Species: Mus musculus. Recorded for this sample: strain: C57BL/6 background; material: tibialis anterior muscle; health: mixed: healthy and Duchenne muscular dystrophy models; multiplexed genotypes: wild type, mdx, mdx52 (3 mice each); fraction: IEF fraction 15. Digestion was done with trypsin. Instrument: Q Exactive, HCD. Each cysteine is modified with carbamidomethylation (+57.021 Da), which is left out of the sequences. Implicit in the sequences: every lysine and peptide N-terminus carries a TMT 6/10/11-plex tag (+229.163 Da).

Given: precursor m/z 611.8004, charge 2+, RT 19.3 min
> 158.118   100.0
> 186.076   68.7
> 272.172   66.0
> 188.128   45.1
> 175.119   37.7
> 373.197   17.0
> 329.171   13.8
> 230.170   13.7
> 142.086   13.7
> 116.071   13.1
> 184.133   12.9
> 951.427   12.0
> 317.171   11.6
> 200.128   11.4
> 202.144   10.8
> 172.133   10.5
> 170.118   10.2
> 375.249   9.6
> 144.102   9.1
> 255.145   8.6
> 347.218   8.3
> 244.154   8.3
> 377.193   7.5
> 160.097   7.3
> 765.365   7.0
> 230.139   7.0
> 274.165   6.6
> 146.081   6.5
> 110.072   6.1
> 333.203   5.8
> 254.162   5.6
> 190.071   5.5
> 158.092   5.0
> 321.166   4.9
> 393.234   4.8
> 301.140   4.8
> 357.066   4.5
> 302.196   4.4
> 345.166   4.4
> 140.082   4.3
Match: YEQDADPR 0.98
Chemical formula: C49[13C]4H80N13[15N]O19 | Calculated monoisotopic mass: 1221.5829 Da | Intensity explained: 26% | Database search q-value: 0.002 | From protein: Trophoblast glycoprotein-like (Tpbgl, Q8C013) | Position in protein: 357-364 | Organism: Mus musculus | Precursor neutral mass: 1221.586 Da | Residues whose order the peaks leave open: E2-D4, A5-D6
Fragment matches:
m/z 158.09: y1-NH3
m/z 175.12: y1
m/z 230.17: whole tag
m/z 254.16: y2-H2O
m/z 255.15: y2-NH3
m/z 272.17: y2
m/z 393.23: b1
m/z 765.37: b4
m/z 951.43: b6